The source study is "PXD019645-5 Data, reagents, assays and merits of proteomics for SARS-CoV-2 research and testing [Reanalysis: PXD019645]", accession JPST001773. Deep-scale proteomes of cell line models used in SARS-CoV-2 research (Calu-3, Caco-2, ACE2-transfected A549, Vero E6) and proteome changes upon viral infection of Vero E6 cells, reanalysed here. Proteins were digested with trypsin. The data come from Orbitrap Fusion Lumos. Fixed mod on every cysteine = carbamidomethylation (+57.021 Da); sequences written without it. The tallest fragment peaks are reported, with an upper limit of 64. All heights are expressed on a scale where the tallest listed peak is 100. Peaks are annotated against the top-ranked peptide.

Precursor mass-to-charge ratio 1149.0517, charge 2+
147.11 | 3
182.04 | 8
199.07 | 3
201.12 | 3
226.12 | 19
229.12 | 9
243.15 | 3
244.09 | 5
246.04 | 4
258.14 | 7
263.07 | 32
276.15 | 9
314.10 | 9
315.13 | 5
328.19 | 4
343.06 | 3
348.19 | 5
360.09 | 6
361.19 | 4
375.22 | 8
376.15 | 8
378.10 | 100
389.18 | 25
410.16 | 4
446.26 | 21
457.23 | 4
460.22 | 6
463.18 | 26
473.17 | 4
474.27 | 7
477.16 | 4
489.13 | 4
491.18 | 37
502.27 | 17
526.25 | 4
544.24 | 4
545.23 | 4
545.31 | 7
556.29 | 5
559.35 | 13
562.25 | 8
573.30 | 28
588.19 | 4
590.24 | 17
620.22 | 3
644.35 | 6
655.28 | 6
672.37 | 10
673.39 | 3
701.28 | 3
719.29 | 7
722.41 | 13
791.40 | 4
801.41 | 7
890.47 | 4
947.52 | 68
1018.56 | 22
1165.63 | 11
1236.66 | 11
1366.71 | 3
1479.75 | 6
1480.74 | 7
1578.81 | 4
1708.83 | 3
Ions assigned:
147.11: y1
276.15: y2
375.22: y3
446.26: y4
559.35: y5
722.41: y6
947.52: y8
1018.56: y9
1165.63: y10
1236.66: y11
1479.75: y13
1578.81: y14
263.07: b2
378.10: b3
491.18: b4
590.24: b5
719.29: b6
258.14: y2-H2O
199.07: b2-CH4SO
314.10: b3-CH4SO
360.09: b3-H2O
473.17: b4-H2O
526.25: b5-CH4SO
701.28: b6-H2O
463.18: a4
562.25: a5
201.12: internal-DL-CO
226.12: internal-PQ
229.12: internal-DL
244.09: internal-NE
315.13: internal-NEA
328.19: internal-DLV
348.19: internal-YLA
376.15: internal-M(+15.99)DL
389.18: internal-PQY
457.23: internal-DLVE
460.22: internal-APQY
502.27: internal-PQYL
573.30: internal-PQYLA
672.37: internal-PQYLAV
Assignment: DM(+15.99)DLVEVNEAFAPQYLAVEK (firm)
Modified residues: oxidation on M2
Formula: C102H157N23O35S
Observed mass: 2296.089 Da
Order taken from the database: D1-M2, N8-E9, P13-Q14